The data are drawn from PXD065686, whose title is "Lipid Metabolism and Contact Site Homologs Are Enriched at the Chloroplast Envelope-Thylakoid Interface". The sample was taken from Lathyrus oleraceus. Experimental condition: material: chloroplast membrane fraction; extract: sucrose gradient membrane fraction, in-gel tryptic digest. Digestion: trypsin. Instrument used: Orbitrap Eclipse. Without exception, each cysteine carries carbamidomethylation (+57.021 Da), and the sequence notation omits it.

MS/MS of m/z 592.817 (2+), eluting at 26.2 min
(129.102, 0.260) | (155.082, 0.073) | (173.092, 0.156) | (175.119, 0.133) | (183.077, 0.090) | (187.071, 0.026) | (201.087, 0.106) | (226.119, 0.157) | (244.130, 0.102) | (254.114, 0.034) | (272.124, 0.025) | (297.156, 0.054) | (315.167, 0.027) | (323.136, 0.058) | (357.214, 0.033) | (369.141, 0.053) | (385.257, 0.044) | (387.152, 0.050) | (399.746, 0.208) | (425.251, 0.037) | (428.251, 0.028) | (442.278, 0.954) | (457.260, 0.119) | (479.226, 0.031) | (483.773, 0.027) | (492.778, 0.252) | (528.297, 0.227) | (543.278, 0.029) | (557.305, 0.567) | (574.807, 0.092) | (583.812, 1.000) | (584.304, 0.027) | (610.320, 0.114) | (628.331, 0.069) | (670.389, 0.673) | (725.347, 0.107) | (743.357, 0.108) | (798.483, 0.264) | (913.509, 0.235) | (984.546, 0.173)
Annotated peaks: 175.119: y1; 385.257: y3; 442.278: y4; 557.305: y5; 670.389: y6; 798.483: y7; 399.746: y7^2; 913.509: y8; 457.260: y8^2; 984.546: y9; 492.778: y9^2; 528.297: y10^2; 201.087: b2; 272.124: b3; 387.152: b4; 628.331: b6; 743.357: b7; 425.251: y4-NH3; 483.773: y9-H2O^2; 183.077: b2-H2O; 254.114: b3-H2O; 369.141: b4-H2O; 610.320: b6-H2O; 725.347: b7-H2O; 173.092: a2; 244.130: a3; 583.812: parent-H2O^2; 584.304: parent-NH3^2; 155.082: int. GP; 187.071: int. AD; 315.167: int. ADK; 357.214: int. DKL; 428.251: int. ADKL
Top hit: EAADKLDGPLR
Conf.: 99%
Close rivals: none close
PTMs: none; Formula: C50H85N15O18; Intensity explained: 90%; Cleavages seen: 9 of 10; From protein: magnesium-protoporphyrin IX monomethyl ester (oxidative) cyclase (KIW84_032779, A0A9D4XUV2); Location: 114-124; Taxon: Pisum sativum; Observed mass: 1183.619 Da; Residues whose order the peaks leave open: P9-L10